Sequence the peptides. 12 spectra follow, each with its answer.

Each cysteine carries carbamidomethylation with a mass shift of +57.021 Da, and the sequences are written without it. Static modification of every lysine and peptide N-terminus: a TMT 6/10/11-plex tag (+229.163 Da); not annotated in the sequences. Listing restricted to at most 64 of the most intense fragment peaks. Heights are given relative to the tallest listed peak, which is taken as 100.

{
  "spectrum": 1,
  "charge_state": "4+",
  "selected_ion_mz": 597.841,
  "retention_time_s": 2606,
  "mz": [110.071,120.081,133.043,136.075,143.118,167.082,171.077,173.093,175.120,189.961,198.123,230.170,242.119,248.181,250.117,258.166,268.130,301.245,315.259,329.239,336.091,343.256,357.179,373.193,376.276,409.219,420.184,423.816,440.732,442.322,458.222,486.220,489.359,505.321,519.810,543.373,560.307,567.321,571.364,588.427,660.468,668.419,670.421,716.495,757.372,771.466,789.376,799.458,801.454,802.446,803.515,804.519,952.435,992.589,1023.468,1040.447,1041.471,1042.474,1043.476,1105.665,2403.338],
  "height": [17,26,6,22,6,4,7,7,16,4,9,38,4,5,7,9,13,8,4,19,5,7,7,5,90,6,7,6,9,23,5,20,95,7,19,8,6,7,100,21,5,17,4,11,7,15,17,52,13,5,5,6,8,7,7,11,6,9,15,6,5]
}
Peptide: VLEPMPSTAEISTSGAVLK
Posterior probability: 0.99
Modifications: only the fixed ones
Monoisotopic mass: 2387.3387 Da
Measured neutral mass: 2387.335 Da
Explained peaks: 173.093 is internal-TA, 230.170 is tag ion, 301.245 is a1+, 329.239 is b1+, 357.179 is internal-PSTA, 376.276 is y1+, 442.322 is b2+, 486.220 is internal-PSTAE, 489.359 is y2+, 543.373 is a3+, 571.364 is b3+, 588.427 is y3+, 668.419 is b4+, 771.466 is a5+, 799.458 is b5+, 803.515 is y6+

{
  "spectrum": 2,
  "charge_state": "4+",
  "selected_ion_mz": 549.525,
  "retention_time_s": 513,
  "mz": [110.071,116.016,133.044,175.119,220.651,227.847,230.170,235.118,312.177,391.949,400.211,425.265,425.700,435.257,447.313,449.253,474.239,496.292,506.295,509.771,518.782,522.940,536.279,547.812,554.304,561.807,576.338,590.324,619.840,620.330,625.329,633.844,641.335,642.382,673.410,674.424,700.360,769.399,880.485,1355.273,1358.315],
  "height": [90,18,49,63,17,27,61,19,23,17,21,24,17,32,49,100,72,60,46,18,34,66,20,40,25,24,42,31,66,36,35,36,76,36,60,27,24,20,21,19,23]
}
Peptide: EDARPVPQGSCQSELHR
Posterior probability: 0.99
Modifications: only the fixed ones
Monoisotopic mass: 2194.0752 Da
Measured neutral mass: 2194.071 Da
Explained peaks: 110.071 is imm(H), 133.044 is imm(C(cam)), 175.119 is y1+, 230.170 is tag ion, 312.177 is y2+, 425.265 is y3+, 449.253 is b6++, 474.239 is b2+, 554.304 is y4+, 561.807 is b8++, 590.324 is b9++, 625.329 is b10-NH3++, 633.844 is b10++, 641.335 is y5+, 769.399 is y6+

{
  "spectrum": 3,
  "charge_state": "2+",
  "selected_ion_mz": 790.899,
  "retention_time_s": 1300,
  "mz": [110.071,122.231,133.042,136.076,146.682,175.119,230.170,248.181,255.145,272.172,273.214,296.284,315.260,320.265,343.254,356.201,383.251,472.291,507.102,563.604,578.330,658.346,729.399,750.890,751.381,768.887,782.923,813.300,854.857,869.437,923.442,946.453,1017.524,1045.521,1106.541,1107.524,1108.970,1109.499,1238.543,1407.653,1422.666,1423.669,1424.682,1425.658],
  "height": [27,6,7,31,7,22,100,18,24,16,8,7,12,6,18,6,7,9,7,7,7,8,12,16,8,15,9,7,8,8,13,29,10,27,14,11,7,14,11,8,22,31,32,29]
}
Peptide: LEGEACGVYTPR
Posterior probability: 0.99
Modifications: only the fixed ones
Monoisotopic mass: 1579.7867 Da
Measured neutral mass: 1579.783 Da
Explained peaks: 133.042 is imm(C(cam)), 136.076 is imm(Y), 175.119 is y1+, 230.170 is tag ion, 255.145 is y2-NH3+, 272.172 is y2+, 315.260 is a1+, 343.254 is b1+, 472.291 is b2+, 729.399 is b5+, 923.442 is y8+, 946.453 is b7+, 1017.524 is a8+, 1045.521 is b8+, 1109.499 is y10+, 1238.543 is y11+

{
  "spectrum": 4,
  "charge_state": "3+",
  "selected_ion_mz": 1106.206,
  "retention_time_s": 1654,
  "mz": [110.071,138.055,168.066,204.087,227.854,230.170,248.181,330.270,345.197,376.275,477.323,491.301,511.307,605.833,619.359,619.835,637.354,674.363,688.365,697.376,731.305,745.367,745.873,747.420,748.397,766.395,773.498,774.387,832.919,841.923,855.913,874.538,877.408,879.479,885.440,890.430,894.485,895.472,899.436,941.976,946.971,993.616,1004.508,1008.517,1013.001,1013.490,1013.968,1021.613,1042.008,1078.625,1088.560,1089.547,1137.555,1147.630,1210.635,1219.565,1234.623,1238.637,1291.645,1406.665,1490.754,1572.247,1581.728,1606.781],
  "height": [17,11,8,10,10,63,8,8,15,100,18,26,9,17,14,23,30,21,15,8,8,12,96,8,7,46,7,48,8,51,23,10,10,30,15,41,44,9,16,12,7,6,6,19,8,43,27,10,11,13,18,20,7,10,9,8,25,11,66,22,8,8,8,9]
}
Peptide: DKATFGCHDGYSLDGPEEIECTK
Posterior probability: 0.99
Modifications: only the fixed ones
Monoisotopic mass: 3315.5996 Da
Measured neutral mass: 3315.596 Da
Explained peaks: 110.071 is imm(H), 230.170 is tag ion, 345.197 is b1+, 376.275 is y1+, 477.323 is y2+, 511.307 is b5++, 619.835 is b7++, 637.354 is y3+, 688.365 is b8++, 745.873 is b9++, 748.397 is y4-H2O+, 766.395 is y4+, 773.498 is b3+, 774.387 is b10++, 855.913 is b11++, 874.538 is b4+, 879.479 is y5+, 885.440 is y13++, 890.430 is b12-H2O++, 899.436 is b12++, 946.971 is b13-H2O++, 993.616 is a5+, 1008.517 is y6+, 1013.490 is b14++, 1021.613 is b5+, 1042.008 is b15++, 1078.625 is b6+, 1137.555 is y7+, 1219.565 is b18++, 1234.623 is y8+, 1291.645 is y9+, 1406.665 is y10+, 1490.754 is b9+, 1606.781 is y12+

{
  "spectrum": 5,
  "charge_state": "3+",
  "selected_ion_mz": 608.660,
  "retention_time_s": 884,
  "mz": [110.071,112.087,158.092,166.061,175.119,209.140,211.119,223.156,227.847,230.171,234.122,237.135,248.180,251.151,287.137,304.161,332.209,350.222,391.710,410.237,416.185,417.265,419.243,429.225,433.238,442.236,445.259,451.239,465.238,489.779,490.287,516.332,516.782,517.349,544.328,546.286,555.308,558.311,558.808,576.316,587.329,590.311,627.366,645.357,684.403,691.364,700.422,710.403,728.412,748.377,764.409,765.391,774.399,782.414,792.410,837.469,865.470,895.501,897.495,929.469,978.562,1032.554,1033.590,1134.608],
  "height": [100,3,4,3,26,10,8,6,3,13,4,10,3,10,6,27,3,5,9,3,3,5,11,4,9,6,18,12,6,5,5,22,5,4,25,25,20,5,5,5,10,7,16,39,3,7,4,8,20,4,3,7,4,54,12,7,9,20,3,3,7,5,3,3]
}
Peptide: SQVM(ox)THLHVIEER
Posterior probability: 0.99
Modifications: oxidation on M4
Monoisotopic mass: 1822.9563 Da
Measured neutral mass: 1822.958 Da
Explained peaks: 110.071 is imm(H), 112.087 is imm(R-NH3), 158.092 is y1-NH3+, 175.119 is y1+, 209.140 is internal-HV-CO, 223.156 is internal-HL-CO, 230.171 is tag ion, 237.135 is internal-HV, 251.151 is internal-HL, 287.137 is y2-NH3+, 304.161 is y2+, 391.710 is y6++, 417.265 is a2+, 445.259 is b2+, 465.238 is b6++, 516.332 is a3+, 516.782 is y8++, 544.328 is b3+, 546.286 is y4+, 587.329 is precursor-CH4SO+++, 590.311 is b8++, 627.366 is b4-CH4SO+, 645.357 is y5+, 691.364 is b4+, 728.412 is b5-CH4SO+, 764.409 is y6-H2O+, 765.391 is y6-NH3+, 774.399 is b5-H2O+, 782.414 is y6+, 792.410 is b5+, 865.470 is b6-CH4SO+, 895.501 is y7+, 929.469 is b6+, 978.562 is b7-CH4SO+, 1032.554 is y8+

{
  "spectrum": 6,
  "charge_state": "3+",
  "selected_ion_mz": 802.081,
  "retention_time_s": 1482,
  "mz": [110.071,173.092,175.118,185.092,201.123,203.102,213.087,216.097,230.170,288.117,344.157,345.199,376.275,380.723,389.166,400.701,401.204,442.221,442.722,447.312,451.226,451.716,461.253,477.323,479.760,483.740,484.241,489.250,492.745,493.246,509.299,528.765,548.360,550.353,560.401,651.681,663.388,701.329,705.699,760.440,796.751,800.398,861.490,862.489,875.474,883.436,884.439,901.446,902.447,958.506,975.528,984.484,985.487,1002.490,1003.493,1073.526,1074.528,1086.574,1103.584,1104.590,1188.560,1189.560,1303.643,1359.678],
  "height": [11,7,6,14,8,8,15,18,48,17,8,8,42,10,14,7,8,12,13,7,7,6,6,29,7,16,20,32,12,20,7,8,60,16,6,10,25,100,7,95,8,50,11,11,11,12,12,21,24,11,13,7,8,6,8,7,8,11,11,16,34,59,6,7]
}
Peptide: DGSPDVTTADIGANTPDATK
Posterior probability: 0.99
Modifications: only the fixed ones
Monoisotopic mass: 2403.2171 Da
Measured neutral mass: 2403.221 Da
Explained peaks: 173.092 is internal-TA, 185.092 is internal-SP, 201.123 is internal-VT, 203.102 is internal-TT, 213.087 is internal-PD, 216.097 is internal-NT, 230.170 is tag ion, 288.117 is internal-TAD, 344.157 is internal-GANT, 345.199 is b1+, 376.275 is y1+, 380.723 is y5++, 389.166 is internal-TTAD, 401.204 is internal-TADI, 461.253 is a3+, 477.323 is y2+, 479.760 is y7-NH3++, 489.250 is b3+, 548.360 is y3+, 663.388 is y4+, 701.329 is b5+, 760.440 is y5+, 800.398 is b6+, 861.490 is y6+, 862.489 is y6+ 13C, 883.436 is b7-H2O+, 884.439 is b7-H2O+ 13C, 901.446 is b7+, 902.447 is b7+ 13C, 975.528 is y7+, 984.484 is b8-H2O+, 985.487 is b8-H2O+ 13C, 1002.490 is b8+, 1003.493 is b8+ 13C, 1073.526 is b9+, 1074.528 is b9+ 13C, 1103.584 is y9+, 1188.560 is b10+

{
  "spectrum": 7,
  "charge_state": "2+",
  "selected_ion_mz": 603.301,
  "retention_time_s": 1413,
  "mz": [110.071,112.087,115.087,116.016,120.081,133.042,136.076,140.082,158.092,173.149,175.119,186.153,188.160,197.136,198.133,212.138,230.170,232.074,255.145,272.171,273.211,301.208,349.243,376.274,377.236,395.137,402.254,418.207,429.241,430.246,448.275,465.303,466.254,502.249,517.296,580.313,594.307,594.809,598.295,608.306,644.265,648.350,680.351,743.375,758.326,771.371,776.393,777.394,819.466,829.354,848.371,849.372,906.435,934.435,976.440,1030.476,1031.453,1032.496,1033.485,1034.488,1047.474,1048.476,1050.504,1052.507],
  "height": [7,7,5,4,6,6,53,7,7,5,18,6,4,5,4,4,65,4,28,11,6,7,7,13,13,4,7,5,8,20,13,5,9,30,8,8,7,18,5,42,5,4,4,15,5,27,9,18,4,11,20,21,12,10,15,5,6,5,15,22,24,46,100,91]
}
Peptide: FACYYPR
Posterior probability: 0.99
Modifications: only the fixed ones
Monoisotopic mass: 1204.5902 Da
Measured neutral mass: 1204.587 Da
Explained peaks: 112.087 is imm(R-NH3), 120.081 is imm(F), 133.042 is imm(C(cam)), 136.076 is imm(Y), 158.092 is y1-NH3+, 175.119 is y1+, 230.170 is tag ion, 255.145 is y2-NH3+, 272.171 is y2+, 349.243 is a1+, 377.236 is b1+, 395.137 is internal-ACY, 418.207 is y3-NH3+, 448.275 is b2+, 580.313 is a3+, 594.307 is precursor-H2O++, 598.295 is y4+, 608.306 is b3+, 743.375 is a4+, 758.326 is y5+, 771.371 is b4+, 829.354 is y6+, 906.435 is a5+, 934.435 is b5+

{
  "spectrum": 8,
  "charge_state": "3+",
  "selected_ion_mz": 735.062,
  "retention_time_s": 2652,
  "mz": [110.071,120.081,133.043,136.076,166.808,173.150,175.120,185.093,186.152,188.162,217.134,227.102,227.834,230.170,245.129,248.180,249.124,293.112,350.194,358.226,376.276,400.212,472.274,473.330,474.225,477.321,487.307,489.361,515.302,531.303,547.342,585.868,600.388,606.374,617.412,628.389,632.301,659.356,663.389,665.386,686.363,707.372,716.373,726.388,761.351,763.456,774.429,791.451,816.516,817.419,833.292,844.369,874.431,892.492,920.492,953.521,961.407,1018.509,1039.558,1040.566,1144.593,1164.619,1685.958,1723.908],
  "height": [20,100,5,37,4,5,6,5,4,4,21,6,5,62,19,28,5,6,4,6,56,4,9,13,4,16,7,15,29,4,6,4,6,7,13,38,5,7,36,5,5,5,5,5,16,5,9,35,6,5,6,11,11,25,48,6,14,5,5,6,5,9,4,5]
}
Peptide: GVEIYEPFFTQGETK
Posterior probability: 0.99
Modifications: only the fixed ones
Monoisotopic mass: 2202.1614 Da
Measured neutral mass: 2202.164 Da
Explained peaks: 120.081 is imm(F), 136.076 is imm(Y), 217.134 is internal-PF-CO, 227.102 is internal-EP, 230.170 is tag ion, 245.129 is internal-PF, 249.124 is internal-FT, 293.112 is internal-YE, 376.276 is y1+, 477.321 is y2+, 487.307 is a3+, 515.302 is b3+, 600.388 is a4+, 606.374 is y3+, 628.389 is b4+, 663.389 is y4+, 763.456 is a5+, 774.429 is y5-NH3+, 791.451 is b5+, 892.492 is y6+, 920.492 is b6+, 1039.558 is y7+, 1040.566 is y7+ 13C, 1164.619 is b8+

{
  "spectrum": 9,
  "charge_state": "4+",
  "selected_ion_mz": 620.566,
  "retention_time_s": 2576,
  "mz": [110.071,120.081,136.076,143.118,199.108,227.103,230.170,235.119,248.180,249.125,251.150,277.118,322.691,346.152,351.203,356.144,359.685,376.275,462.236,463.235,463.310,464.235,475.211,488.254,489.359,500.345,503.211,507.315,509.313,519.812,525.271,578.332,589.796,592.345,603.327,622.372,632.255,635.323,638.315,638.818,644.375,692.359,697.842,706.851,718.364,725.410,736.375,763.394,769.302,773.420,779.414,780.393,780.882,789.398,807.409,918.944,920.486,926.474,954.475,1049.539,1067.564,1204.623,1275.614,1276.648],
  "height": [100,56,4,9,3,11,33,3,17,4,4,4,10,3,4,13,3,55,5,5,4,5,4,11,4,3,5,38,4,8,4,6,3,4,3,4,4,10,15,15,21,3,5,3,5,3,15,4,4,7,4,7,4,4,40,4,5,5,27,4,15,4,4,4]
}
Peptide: EEFTAFLHPEEFEHMK
Posterior probability: 0.99
Modifications: only the fixed ones
Monoisotopic mass: 2478.2295 Da
Measured neutral mass: 2478.235 Da
Explained peaks: 110.071 is imm(H), 120.081 is imm(F), 199.108 is internal-PE-CO, 227.103 is internal-PE, 230.170 is tag ion, 235.119 is internal-HP, 249.125 is internal-FT, 251.150 is internal-LH, 277.118 is internal-EF, 322.691 is y3++, 356.144 is internal-PEE, 376.275 is y1+, 488.254 is b2+, 503.211 is internal-PEEF, 507.315 is y2+, 525.271 is y6++, 589.796 is y7++, 632.255 is internal-PEEFE, 635.323 is b3+, 638.315 is y8++, 638.818 is y8++ 13C, 644.375 is y3+, 697.842 is y9-H2O++, 706.851 is y9++, 718.364 is b4-H2O+, 736.375 is b4+, 763.394 is y10++, 773.420 is y4+, 779.414 is a5+, 780.393 is b11++, 789.398 is b5-H2O+, 807.409 is b5+, 920.486 is y5+, 954.475 is b6+, 1049.539 is y6+, 1067.564 is b7+, 1204.623 is b8+, 1275.614 is y8+

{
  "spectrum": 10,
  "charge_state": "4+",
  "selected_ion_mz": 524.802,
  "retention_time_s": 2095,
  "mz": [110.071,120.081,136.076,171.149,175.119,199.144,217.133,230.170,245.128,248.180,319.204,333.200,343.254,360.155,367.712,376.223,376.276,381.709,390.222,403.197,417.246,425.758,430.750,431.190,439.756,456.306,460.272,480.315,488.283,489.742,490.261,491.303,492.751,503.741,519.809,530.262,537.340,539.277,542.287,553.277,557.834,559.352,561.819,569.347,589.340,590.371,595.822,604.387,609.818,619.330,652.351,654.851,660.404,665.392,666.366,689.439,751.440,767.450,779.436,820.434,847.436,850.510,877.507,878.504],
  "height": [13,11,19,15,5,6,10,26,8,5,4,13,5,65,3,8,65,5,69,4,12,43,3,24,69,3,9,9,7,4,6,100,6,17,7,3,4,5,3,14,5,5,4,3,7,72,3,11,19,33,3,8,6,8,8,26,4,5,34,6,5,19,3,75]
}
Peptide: IHGQNVPFDAVVVDK
Posterior probability: 0.99
Modifications: only the fixed ones
Monoisotopic mass: 2095.1832 Da
Measured neutral mass: 2095.179 Da
Explained peaks: 110.071 is imm(H), 120.081 is imm(F), 171.149 is internal-VV-CO, 199.144 is internal-VV, 217.133 is internal-PF-CO, 230.170 is tag ion, 245.128 is internal-PF, 333.200 is b4++, 343.254 is b1+, 360.155 is internal-PFD, 376.276 is y1+, 381.709 is b5-NH3++, 390.222 is b5++, 430.750 is b6-H2O++, 431.190 is internal-PFDA, 439.756 is b6++, 480.315 is b2+, 488.283 is b7++, 491.303 is y2+, 530.262 is internal-PFDAV, 537.340 is b3+, 561.819 is b8++, 590.371 is y3+, 619.330 is b9++, 654.851 is b10++, 665.392 is b4+, 689.439 is y4+, 751.440 is a5+, 779.436 is b5+, 850.510 is a6+, 878.504 is b6+

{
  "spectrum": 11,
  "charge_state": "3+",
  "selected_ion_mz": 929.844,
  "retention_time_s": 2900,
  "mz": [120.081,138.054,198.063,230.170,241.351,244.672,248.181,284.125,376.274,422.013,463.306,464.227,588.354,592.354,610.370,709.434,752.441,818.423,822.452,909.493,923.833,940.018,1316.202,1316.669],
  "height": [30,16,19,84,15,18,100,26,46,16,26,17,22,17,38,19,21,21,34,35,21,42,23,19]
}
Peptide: SLQEMKLQSLFDSPDFSK
Posterior probability: 0.90
Modifications: only the fixed ones
Monoisotopic mass: 2786.5133 Da
Measured neutral mass: 2786.510 Da
Explained peaks: 120.081 is imm(F), 230.170 is tag ion, 376.274 is y1+, 463.306 is y2+, 588.354 is b6++, 592.354 is y3-H2O+, 610.370 is y3+, 752.441 is b9++, 818.423 is b5+, 822.452 is y5+, 909.493 is y6+, 923.833 is precursor-H2O+++, 940.018 is b12++

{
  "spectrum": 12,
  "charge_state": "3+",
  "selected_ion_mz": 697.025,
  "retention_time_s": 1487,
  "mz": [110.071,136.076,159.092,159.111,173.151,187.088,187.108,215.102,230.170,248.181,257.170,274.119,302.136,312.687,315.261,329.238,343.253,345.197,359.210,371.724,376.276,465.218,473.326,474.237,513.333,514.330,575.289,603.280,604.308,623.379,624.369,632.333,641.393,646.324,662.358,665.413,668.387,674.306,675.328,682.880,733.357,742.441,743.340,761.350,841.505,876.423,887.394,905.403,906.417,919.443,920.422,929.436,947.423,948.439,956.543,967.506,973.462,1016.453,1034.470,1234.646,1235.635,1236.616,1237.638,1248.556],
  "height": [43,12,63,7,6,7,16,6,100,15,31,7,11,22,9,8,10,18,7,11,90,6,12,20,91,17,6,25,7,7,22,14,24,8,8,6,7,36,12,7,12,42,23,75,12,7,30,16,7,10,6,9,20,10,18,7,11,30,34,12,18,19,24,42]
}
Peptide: EDEASWSVDVTQHK
Posterior probability: 0.99
Modifications: only the fixed ones
Monoisotopic mass: 2088.0529 Da
Measured neutral mass: 2088.053 Da
Explained peaks: 110.071 is imm(H), 159.092 is imm(W), 159.111 is internal-SV-CO, 187.108 is internal-SV, 215.102 is internal-VD, 230.170 is tag ion, 257.170 is y2++, 274.119 is internal-SW, 302.136 is internal-SVD, 312.687 is y3-NH3++, 359.210 is b1+, 371.724 is y4++, 376.276 is y1+, 474.237 is b2+, 513.333 is y2+, 575.289 is a3+, 603.280 is b3+, 623.379 is y3-H2O+, 624.369 is y3-NH3+, 641.393 is y3+, 733.357 is a5+, 742.441 is y4+, 743.340 is b5-H2O+, 761.350 is b5+, 841.505 is y5+, 947.423 is b6+, 956.543 is y6+, 1016.453 is b7-H2O+, 1034.470 is b7+, 1248.556 is b9+

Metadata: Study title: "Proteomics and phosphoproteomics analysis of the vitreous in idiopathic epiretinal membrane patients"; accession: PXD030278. Organism of origin: Homo sapiens. The proteins underwent trypsin digestion. For these measurements the instrument was Orbitrap Exploris 480 and fragmentation was done by HCD.